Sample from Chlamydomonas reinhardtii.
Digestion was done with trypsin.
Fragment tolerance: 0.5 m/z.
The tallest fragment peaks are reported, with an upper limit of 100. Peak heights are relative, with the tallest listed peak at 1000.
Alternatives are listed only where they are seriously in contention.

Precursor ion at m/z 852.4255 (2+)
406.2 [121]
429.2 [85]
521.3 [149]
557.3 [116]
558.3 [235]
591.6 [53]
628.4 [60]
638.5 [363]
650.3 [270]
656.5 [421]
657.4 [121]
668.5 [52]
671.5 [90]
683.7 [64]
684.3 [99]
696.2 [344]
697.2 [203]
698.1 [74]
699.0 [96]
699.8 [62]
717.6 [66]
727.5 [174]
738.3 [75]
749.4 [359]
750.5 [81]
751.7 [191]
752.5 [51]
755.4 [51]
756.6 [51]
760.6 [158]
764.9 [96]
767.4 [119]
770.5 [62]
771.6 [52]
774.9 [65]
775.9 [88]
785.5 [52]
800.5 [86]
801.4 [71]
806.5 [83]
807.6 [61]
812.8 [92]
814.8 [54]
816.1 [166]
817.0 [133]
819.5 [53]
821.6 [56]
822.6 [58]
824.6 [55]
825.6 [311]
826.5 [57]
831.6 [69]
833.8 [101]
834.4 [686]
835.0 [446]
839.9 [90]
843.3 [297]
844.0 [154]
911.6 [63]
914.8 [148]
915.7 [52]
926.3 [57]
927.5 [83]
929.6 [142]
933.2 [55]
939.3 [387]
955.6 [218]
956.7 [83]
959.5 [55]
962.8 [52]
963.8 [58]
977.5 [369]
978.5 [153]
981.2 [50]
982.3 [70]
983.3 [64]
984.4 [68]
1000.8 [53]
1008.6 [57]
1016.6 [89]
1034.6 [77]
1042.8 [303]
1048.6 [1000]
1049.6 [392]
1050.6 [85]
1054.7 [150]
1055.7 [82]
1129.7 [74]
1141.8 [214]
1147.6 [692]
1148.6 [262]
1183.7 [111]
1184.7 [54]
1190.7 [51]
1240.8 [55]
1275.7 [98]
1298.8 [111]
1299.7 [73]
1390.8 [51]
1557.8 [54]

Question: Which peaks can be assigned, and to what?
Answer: 406.2 is y3, 521.3 is y4, 650.3 is y5, 749.4 is y6, 977.5 is y8, 1048.6 is y9, 1147.6 is y10, 1275.7 is y11, 638.5 is y11++, 1390.8 is y12, 696.2 is y12++, 760.6 is y13++, 429.2 is b4, 557.3 is b5, 656.5 is b6, 727.5 is b7, 955.6 is b9, 1054.7 is b10, 1183.7 is b11, 1298.8 is b12, 1557.8 is b14, 959.5 is y8-H2O, 628.4 is a6, 843.3 is p-H2O++, 657.4 is b6 13C, 750.5 is y6 13C, 956.7 is b9 13C, 978.5 is y8 13C, 1049.6 is y9 13C, 1055.7 is b10 13C, 1148.6 is y10 13C, 1184.7 is b11 13C, 1299.7 is b12 13C

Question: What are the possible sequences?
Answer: ALEDKVAEVVEDC(+57.02)VK (confidence 99%)